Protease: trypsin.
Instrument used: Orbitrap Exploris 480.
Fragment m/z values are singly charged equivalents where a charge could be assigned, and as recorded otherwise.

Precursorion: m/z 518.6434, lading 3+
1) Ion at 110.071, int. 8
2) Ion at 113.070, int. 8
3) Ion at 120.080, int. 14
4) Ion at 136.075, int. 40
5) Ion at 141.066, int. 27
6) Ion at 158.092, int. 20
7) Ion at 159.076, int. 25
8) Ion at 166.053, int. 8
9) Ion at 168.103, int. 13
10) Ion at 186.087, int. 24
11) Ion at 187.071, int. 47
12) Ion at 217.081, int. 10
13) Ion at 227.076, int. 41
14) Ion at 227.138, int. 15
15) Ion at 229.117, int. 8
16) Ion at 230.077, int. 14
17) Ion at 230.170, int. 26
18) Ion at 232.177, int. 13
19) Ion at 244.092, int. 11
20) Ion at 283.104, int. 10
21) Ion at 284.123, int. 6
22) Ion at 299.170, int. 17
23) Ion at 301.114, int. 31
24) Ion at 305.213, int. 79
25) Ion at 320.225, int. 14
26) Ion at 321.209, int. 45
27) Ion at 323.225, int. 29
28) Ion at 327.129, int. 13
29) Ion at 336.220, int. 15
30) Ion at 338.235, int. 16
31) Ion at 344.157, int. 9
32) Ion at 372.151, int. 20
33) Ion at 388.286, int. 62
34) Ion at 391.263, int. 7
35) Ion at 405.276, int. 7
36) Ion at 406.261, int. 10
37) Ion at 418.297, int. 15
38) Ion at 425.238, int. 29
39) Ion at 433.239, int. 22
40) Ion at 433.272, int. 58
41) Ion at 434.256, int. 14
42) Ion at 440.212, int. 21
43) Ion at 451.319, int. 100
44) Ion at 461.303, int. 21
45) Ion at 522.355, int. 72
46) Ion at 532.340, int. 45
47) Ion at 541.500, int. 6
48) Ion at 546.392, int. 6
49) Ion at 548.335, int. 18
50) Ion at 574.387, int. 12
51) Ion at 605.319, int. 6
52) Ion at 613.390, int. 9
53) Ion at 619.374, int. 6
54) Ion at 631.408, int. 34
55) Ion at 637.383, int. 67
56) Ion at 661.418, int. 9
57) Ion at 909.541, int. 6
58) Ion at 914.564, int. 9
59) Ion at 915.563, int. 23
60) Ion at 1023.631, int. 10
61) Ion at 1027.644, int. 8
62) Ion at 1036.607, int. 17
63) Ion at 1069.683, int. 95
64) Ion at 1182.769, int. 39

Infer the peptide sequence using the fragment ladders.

The precursor's neutral mass is 1552.908 Da, given m/z 518.6434 and charge 3+.

y series, read from the C-terminus, starting from water plus a proton (19.018):
y1 451.319: +432.301 = K(+304.21)
y2 522.355: +71.036 = A
y3 637.383: +115.028 = D
y4 1069.683: +432.300 = K(+304.21)
y5 1182.769: +113.086 = L/I
Last y ion to whole peptide (MH+): 371.15 = a stretch of undetermined residues

Here is the b series, read from the N-terminus and starting from a proton (1.007):
b? 187.071: +186.064 = tentatively W, or A + D, or E + G, order unknown
b? 301.114: +114.043 = N
b? 372.151: +71.037 = A

So far the sequence reads [186.064]NALK[+304.2071]DAK[+304.2071], with masses in place of the unread parts. I and L are not distinguished.

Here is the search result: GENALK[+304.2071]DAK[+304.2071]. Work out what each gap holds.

GE weighs 186.064, for the gap of 186.064.
Whole peptide: calculated 1552.907 Da, measured 1552.908.

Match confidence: 99%
Labelled peaks: y(1) 451.32, y(2) 522.36, y(3) 637.38, y(4) 1069.68, y(5) 1182.77, b(2) 187.07, b(3) 301.11, b(4) 372.15, y(3)-H2O 619.37, b(3)-H2O 283.10, a(2) 159.08, a(4) 344.16, int NAL 299.17, int LK[+304.2071]D 661.42, whole tag 305.21